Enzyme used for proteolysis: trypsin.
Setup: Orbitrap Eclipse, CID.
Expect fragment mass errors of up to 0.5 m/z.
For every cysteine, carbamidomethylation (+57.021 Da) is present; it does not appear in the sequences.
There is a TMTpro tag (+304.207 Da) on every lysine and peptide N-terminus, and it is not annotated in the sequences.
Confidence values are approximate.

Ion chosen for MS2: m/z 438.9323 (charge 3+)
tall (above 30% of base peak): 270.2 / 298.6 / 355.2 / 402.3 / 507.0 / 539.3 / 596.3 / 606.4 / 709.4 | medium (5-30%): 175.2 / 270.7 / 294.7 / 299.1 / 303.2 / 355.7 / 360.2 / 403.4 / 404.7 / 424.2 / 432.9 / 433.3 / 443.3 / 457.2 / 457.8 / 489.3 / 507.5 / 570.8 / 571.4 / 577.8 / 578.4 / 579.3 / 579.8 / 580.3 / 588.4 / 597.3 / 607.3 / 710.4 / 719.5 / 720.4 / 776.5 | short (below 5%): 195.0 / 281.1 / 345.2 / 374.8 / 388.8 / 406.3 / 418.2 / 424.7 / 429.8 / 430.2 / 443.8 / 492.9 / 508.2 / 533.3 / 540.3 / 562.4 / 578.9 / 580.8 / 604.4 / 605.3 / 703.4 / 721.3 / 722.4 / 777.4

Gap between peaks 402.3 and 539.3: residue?
The residue matching the gap of 137.0 is histidine (H), residue mass 137.1.

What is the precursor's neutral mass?
1313.775 Da, from (m/z − 1.00728) × 3.

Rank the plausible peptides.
{"TTVLGHVQR": "almost certain"}

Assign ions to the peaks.
175.2 -> y1, 303.2 -> y2, 402.3 -> y3, 539.3 -> y4, 270.2 -> y4^2, 596.3 -> y5, 298.6 -> y5^2, 709.4 -> y6, 355.2 -> y6^2, 406.3 -> b1, 606.4 -> b3, 719.5 -> b4, 360.2 -> b4^2, 776.5 -> b5, 388.8 -> b5^2, 457.2 -> b6^2, 507.0 -> b7^2, 570.8 -> b8^2, 489.3 -> b2-H2O, 588.4 -> b3-H2O, 578.4 -> a3, 432.9 -> precursor-H2O^3, 403.4 -> y3 isotope, 540.3 -> y4 isotope, 597.3 -> y5 isotope, 607.3 -> b3 isotope, 710.4 -> y6 isotope, 720.4 -> b4 isotope, 777.4 -> b5 isotope